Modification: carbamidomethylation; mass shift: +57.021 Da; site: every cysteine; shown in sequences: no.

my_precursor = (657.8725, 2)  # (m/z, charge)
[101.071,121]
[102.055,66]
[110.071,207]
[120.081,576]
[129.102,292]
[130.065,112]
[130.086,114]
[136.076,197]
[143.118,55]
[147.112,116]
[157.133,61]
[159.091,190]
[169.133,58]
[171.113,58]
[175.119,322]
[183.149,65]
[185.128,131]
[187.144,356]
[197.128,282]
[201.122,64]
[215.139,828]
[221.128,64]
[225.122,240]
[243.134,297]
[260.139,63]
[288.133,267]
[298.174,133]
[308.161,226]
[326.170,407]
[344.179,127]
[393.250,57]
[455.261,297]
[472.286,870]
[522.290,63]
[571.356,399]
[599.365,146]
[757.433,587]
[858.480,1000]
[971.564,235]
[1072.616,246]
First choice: ELTITWVPLSR
Match probability: 99%
Modified residues: none
Elemental formula: C61H99N15O17
Calculated mass: 1313.7343 Da
Precursor mass error: -3.0 ppm
Backbone bonds with an ion: 7 of 10
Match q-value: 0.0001
Protein: Contactin-1 (CNTN1, A0ABI7YJX7)
Position in protein: 722-732
Order taken from the database: E1-L2, P8-S10
Matched peaks:
175.119	y1 +R
472.286	y4 +PLS
571.356	y5 +V
757.433	y6 +W
858.480	y7 +T
971.564	y8 +I
1072.616	y9 +T
243.134	b2 +EL
344.179	b3 +T
455.261	y4-NH3
225.122	b2-H2O
326.170	b3-H2O
102.055	a1
215.139	a2
169.133	internal-VP-CO
197.128	internal-VP
201.122	internal-LS
260.139	internal-TW-CO
288.133	internal-TW
298.174	internal-PLS
159.091	Imm-W

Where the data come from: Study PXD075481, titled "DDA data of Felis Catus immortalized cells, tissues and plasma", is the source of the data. The sample under study is from Felis catus. Sample details: material: brain tissue; health: healthy. Cleaved with trypsin. Instrument and fragmentation method: Q Exactive HF, HCD.